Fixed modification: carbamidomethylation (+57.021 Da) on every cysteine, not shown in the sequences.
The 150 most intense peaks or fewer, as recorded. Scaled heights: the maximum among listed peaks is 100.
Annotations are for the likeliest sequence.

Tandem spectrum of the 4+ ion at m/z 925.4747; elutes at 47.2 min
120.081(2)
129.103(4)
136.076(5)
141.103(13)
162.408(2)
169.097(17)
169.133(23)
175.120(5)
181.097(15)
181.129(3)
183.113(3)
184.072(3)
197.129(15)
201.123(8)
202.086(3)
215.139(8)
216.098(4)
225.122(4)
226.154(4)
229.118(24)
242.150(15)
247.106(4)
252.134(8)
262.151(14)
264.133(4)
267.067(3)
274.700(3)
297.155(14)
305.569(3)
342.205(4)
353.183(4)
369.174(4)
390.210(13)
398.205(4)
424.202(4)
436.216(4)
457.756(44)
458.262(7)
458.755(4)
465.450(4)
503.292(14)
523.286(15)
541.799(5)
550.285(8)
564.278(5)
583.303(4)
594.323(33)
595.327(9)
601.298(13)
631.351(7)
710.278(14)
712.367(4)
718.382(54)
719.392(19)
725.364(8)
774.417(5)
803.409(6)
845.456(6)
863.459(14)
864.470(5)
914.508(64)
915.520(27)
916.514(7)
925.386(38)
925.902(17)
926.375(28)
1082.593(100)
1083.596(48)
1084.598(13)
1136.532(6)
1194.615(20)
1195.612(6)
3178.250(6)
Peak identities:
175.120 y(1) +R
262.151 y(2) +S
390.210 y(3) +Q
503.292 y(4) +L
631.351 y(5) +Q
718.382 y(6) +S
914.508 y(8) +PV
457.756 y(8)²⁺
1082.593 y(10) +PA
541.799 y(10)²⁺
229.118 b(2) +VE
342.205 b(3) +I
601.298 b(5) +QM
1194.615 b(11)
201.123 a(2)
141.103 int(PA-CO)
169.097 int(PA)
169.133 int(PV-CO)
197.129 int(PV)
215.139 int(TL)
216.098 int(SQ)
226.154 int(PK)
242.150 int(IQ)
297.155 int(PAQ)
353.183 int(APSP)
369.174 int(PAEA)
398.205 int(PAQT)
523.286 int(PKPAE)
594.323 int(PKPAEA)
458.262 y(8)²⁺ iso1
595.327 int(PKPAEA) iso1
719.392 y(6) iso1
1083.596 y(10) iso1
1084.598 y(10) iso2
1195.612 b(11) iso1
Top hit: VEIQMPKPAEAPTAPSPAQTLENSEPAPVSQLQSR
How sure: fairly confident
Other candidates: nothing close
Chemical formula: C159H260N44O55S
Cleavages seen: 12 of 34
Protein's organism: Homo sapiens
Neutral mass: 3697.870 Da
Residues whose order the peaks leave open: V1-E2, Q4-M5, P6-A11, P12-E25, P26-A27, P28-V29

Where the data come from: The sample material stems from Homo sapiens. Protein cleavage by trypsin. Fragmentation technique: HCD.